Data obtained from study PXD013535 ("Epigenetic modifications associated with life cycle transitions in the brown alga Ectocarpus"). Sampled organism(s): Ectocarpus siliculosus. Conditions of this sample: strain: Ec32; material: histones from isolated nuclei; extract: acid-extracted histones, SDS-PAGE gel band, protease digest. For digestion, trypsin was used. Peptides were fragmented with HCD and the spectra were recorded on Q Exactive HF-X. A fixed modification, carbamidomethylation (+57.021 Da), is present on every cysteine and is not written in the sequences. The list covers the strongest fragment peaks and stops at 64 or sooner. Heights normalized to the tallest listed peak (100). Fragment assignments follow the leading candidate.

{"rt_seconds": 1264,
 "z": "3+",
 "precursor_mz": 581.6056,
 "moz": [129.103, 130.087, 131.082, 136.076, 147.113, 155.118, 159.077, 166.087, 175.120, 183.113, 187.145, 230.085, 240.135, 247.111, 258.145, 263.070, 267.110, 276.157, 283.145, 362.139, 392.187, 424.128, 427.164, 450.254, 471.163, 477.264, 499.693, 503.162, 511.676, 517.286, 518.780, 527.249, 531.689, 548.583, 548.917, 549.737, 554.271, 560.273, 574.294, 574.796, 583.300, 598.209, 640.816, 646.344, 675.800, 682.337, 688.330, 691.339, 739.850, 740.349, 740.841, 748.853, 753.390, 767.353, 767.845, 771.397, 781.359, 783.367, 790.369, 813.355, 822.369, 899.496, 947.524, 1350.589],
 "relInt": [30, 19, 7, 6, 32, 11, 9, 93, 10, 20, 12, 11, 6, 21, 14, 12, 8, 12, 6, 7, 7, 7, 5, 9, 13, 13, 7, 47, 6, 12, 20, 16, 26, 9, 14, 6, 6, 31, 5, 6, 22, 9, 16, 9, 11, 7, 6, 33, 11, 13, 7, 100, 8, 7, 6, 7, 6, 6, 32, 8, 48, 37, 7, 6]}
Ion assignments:
| m/z | ion |
|---|---|
| 147.113 | y1 |
| 276.157 | y2 |
| 646.344 | y6 |
| 899.496 | y8 |
| 450.254 | y8++ |
| 518.780 | y9++ |
| 583.300 | y10++ |
| 640.816 | y11++ |
| 691.339 | y12++ |
| 748.853 | y13++ |
| 822.369 | y14++ |
| 548.583 | y14+++ |
| 247.111 | b2 |
| 362.139 | b3 |
| 129.103 | y1-H2O |
| 130.087 | y1-NH3 |
| 258.145 | y2-H2O |
| 574.294 | y10-H2O++ |
| 682.337 | y12-H2O++ |
| 739.850 | y13-H2O++ |
| 790.369 | y14-CH4SO++ |
| 183.113 | b2-CH4SO |
| 1350.589 | b12-H2O |
| 560.273 | prec-CH4SO+++ |
| 263.070 | int. M[Oxidation]D |
| 267.110 | int. EH |
| 548.917 | y14+++ isotope |
| 574.796 | y10-H2O++ isotope |
| 740.349 | y13-H2O++ isotope |
Peptide: VM[Oxidation]DTDEHPRPSSVEK - near certain, 99%
Modifications: oxidation on M2; Chemical formula: C71H115N21O28S; Monoisotopic mass: 1741.7941 Da; Error: +0.5 ppm; Backbone bonds with an ion: 10 of 14; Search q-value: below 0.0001; Protein: Acetyl-CoA acetyltransferase, putative mitochondrial presursor (ACAT2, D8LH80); Position in protein: 217-231; Precursor neutral mass: 1741.795 Da; Order taken from the database: P8-R9, P10-V13